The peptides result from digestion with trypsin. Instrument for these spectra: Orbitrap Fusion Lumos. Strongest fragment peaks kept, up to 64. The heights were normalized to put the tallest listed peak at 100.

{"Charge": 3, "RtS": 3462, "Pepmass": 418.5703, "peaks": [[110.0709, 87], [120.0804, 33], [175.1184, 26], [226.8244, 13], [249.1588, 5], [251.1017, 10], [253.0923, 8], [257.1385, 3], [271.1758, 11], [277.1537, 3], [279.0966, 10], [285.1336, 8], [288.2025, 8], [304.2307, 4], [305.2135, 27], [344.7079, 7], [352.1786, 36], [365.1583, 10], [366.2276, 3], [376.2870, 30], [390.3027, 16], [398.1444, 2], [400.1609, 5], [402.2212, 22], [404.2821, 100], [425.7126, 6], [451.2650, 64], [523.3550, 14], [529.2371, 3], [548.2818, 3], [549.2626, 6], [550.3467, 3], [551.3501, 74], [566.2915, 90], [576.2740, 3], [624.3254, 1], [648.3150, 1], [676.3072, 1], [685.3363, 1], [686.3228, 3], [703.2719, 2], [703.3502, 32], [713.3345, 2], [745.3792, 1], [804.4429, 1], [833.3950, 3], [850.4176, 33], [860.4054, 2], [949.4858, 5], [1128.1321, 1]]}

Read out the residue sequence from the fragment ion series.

A neutral mass of 1252.689 Da follows from the precursor at m/z 418.5703 with charge 3+.

y series, read from the C-terminus, beginning at water plus a proton (19.018):
y1 175.1184: +156.1006 = R
y2 288.2025: +113.0841 = L/I
y3 451.2650: +163.0625 = Y
y4 566.2915: +115.0265 = D
y5 703.3502: +137.0587 = H
y6 850.4176: +147.0674 = F
Gap from the last y ion to MH+: 403.28 = V with the terminal +304.21

The b ions, taken from the N-terminus, build up from a proton (1.007):
b1 404.2821: +403.2748 = V with the terminal +304.21
b2 551.3501: +147.0680 = F

The spectrum is assigned to [+304.2071]-VFHDYLR, calculated mass 1252.689 Da. The steps do not tell L from I, so the letters chosen there are not shown by the ladders.

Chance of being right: 0.99
Peak labels: 175.1184 = y1 +R, 288.2025 = y2 +L, 451.2650 = y3 +Y, 566.2915 = y4 +D, 703.3502 = y5 +H, 352.1786 = y5++, 850.4176 = y6 +F, 425.7126 = y6++, 404.2821 = b1 +[+304.2071]-V, 551.3501 = b2 +F, 344.7079 = b3++ +H, 402.2212 = b4++ +D, 271.1758 = y2-NH3, 548.2818 = y4-H2O, 549.2626 = y4-NH3, 685.3363 = y5-H2O, 686.3228 = y5-NH3, 833.3950 = y6-NH3, 376.2870 = a1, 523.3550 = a2, 249.1588 = int. YL-CO, 251.1017 = int. DY-CO, 253.0923 = int. HD, 257.1385 = int. FH-CO, 277.1537 = int. YL, 279.0966 = int. DY, 285.1336 = int. FH, 400.1609 = int. FHD, 529.2371 = int. HDYL, 110.0709 = imm. H, 120.0804 = imm. F, 305.2135 = whole tag